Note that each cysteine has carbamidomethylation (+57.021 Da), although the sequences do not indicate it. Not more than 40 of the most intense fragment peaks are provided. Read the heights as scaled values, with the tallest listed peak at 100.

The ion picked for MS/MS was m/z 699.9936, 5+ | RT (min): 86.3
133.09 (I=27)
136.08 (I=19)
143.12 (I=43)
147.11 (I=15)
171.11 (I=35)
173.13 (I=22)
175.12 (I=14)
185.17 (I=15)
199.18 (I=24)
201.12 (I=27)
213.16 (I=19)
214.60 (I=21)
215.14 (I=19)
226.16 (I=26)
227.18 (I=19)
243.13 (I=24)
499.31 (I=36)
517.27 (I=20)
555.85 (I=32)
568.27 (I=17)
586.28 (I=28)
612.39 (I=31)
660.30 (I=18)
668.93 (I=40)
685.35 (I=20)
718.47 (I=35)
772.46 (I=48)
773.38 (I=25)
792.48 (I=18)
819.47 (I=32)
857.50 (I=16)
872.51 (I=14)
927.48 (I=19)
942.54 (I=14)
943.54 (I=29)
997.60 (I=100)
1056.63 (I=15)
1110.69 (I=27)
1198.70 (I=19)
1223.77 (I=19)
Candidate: VAEGTQVLELPFKGDDITM(ox)VLILPKPEKSLAK
Chance of being right: 90%
Calculated monoisotopic mass: 3494.9310 Da
Explained intensity: 74%
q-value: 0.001
Protein: Antithrombin-III (SERPINC1, P01008)
Position in protein: 295-326
Species: Homo sapiens
Measured neutral mass: 3494.932 Da
Peak identities: 143.12 (a2), 147.11 (y1), 171.11 (b2), 185.17 (internal VL-28), 199.18 (internal LI-28), 201.12 (y2-17), 213.16 (internal VL), 215.14 (internal IT), 226.16 (internal PK), 227.18 (internal LI), 243.13 (internal LE), 499.31 (y9^2), 555.85 (y10^2), 568.27 (b6-18), 586.28 (b6), 612.39 (y11^2), 660.30 (internal PFKGDD), 668.93 (y12^2), 685.35 (b7), 718.47 (y13^2), 772.46 (y7), 819.47 (y22^3), 927.48 (b9), 997.60 (y9), 1110.69 (y10), 1223.77 (y11)

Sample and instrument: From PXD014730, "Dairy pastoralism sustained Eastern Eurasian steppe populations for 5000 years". This sample is of Homo sapiens origin. Sample conditions: material: dental calculus; extract: demineralized, SP3 protein extraction. Protein digestion was performed with trypsin. Analysis was carried out on Q Exactive.